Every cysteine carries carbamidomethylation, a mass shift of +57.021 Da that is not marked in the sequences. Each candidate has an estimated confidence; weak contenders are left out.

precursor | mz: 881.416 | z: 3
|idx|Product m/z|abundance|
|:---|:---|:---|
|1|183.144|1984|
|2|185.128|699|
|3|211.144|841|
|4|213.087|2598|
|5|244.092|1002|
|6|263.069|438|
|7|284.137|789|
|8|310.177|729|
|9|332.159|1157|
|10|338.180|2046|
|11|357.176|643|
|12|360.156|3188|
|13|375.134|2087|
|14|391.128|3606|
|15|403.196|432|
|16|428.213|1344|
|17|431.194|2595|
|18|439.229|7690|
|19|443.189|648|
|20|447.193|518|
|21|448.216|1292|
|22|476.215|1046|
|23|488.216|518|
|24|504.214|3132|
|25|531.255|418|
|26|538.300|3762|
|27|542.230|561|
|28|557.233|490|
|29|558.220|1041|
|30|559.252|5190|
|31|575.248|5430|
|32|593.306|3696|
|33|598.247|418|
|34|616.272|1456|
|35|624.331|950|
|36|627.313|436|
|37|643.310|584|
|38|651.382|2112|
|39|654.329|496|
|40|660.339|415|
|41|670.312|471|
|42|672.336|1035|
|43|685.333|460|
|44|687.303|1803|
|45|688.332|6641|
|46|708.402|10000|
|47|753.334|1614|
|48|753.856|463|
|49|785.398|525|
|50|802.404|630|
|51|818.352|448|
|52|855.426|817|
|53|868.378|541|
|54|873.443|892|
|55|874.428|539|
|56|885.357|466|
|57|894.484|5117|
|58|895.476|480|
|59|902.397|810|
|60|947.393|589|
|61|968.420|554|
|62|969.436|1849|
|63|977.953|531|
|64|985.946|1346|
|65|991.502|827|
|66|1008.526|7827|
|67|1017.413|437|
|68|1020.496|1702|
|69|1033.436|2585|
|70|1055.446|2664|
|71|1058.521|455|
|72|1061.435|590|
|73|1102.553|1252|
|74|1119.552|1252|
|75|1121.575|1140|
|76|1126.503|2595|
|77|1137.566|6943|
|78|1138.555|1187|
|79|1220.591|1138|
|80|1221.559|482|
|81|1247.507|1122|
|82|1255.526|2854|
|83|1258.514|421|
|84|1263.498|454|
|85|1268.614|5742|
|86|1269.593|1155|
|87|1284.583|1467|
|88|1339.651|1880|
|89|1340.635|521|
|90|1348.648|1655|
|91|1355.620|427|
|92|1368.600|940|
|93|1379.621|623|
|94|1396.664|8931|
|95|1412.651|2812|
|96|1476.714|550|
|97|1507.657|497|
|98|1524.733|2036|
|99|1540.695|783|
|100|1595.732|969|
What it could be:
#1 M(+15.99)DQIAIPDFAQGAMENWGLVTYR 99%
Modified residues: oxidation on M1; Chemical formula: C117H176N30O36S2; Theoretical neutral mass: 2641.2305 Da; Backbone bonds with an ion: 17 of 22; Source protein: Aminopeptidase (SMACR_00380, A0A8S8ZP02); Taxon: Sordaria macrospora; Observed mass: 2641.226 Da; Order not fixed by the main ion series: M1-D2, P7-A10, Y22-R23
Explained peaks:
  185.128 IA internal
  211.144 IP internal
  213.087 PD internal
  244.092 DQ internal
  263.069 b2
  338.180 y2
  357.176 DQI internal
  360.156 PDF internal
  375.134 MEN internal
  391.128 b3
  428.213 DQIA internal
  431.194 PDFA internal
  439.229 y3
  476.215 a4
  504.214 b4
  538.300 y4
  557.233 b5-H2O
  558.220 b5-NH3
  559.252 PDFAQ internal
  575.248 b5
  616.272 PDFAQG internal
  624.331 b6-CH4SO
  651.382 y5
  660.339 a6
  688.332 b6
  708.402 y6
  753.856 y13-H2O^2
  894.484 y7
  969.436 y17-NH3^2
  977.953 y17^2
  991.502 y8-NH3
  1008.526 y8
  1119.552 y9-H2O
  1137.566 y9
  1268.614 y10
  1339.651 y11
  1396.664 y12
  1524.733 y13
Apparently also in the isolation window: VGYNPATVAFVPISGFNGDNMLEASTNCPWYK, charge 4, m/z 880.66; its peaks: y2 310.177, b5 531.255, y4 593.306, y5 753.334, b8 802.404, b9 873.443, y9 1126.503

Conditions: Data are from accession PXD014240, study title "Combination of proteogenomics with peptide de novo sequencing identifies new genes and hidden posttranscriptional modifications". Biological source: Sordaria macrospora. Sample conditions: strain: R19027 (wild type); genotype: wild type; genome: PRJNA391581; material: mycelium; time: 7 days; medium: BMM liquid medium; method: trypsin digestion, pH 8. The proteins had been digested by trypsin.